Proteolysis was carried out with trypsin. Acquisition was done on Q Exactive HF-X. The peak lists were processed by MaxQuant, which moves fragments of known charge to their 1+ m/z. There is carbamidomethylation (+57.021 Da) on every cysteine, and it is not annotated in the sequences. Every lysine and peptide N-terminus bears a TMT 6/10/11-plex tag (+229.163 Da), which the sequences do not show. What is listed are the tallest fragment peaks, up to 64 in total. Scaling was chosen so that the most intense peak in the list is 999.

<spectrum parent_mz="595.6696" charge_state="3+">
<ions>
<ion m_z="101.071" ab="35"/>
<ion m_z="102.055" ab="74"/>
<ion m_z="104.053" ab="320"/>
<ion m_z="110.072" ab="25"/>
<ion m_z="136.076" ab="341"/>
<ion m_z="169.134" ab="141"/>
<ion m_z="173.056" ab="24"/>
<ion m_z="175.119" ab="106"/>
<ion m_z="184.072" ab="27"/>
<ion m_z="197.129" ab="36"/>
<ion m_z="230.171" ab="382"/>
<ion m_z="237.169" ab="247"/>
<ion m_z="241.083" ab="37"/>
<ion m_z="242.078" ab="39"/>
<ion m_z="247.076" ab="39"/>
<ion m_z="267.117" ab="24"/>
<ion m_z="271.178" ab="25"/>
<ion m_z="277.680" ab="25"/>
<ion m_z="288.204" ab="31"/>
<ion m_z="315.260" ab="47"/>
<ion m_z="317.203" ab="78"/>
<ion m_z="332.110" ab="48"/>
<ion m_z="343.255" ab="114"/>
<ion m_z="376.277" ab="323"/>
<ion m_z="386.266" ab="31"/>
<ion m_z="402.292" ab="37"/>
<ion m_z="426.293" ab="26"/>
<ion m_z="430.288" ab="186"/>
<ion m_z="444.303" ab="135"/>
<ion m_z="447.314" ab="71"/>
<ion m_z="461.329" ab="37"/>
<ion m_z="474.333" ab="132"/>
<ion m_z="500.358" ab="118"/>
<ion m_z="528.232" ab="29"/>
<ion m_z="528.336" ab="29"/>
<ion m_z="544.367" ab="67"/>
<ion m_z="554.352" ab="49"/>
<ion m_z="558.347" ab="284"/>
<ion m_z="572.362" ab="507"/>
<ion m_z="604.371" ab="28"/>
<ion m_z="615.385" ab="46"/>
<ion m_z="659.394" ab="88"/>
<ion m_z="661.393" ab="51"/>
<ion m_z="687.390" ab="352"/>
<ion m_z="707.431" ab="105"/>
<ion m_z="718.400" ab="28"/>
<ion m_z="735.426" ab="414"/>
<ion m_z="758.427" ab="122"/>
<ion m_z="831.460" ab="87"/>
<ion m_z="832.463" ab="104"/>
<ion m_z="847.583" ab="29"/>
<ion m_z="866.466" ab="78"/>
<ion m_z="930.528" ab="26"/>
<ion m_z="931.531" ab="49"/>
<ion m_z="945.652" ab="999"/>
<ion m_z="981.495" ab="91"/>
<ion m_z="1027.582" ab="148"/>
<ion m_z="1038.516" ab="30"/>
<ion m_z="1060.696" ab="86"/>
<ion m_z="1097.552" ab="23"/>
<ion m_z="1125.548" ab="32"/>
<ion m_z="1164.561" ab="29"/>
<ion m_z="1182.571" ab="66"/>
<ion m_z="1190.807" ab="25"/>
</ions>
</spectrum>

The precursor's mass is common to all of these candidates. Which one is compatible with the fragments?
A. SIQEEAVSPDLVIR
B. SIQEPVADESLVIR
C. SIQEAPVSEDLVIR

(C)

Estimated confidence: 99%
Peak identities:
* 175.119 = y1 +R
* 288.204 = y2 +I
* 500.358 = y4 +LV
* 615.385 = y5 +D
* 831.460 = y7 +SE
* 930.528 = y8 +V
* 1027.582 = y9 +P
* 317.203 = b1 +S
* 430.288 = b2 +I
* 558.347 = b3 +Q
* 687.390 = b4 +E
* 758.427 = b5 +A
* 271.178 = y2-17
* 402.292 = a2
* 659.394 = a4
* 332.110 = internal-SED
* 528.232 = internal-PVSED
* 101.071 = imm(Q)
* 102.055 = imm(E)
* 230.171 = cleaved tag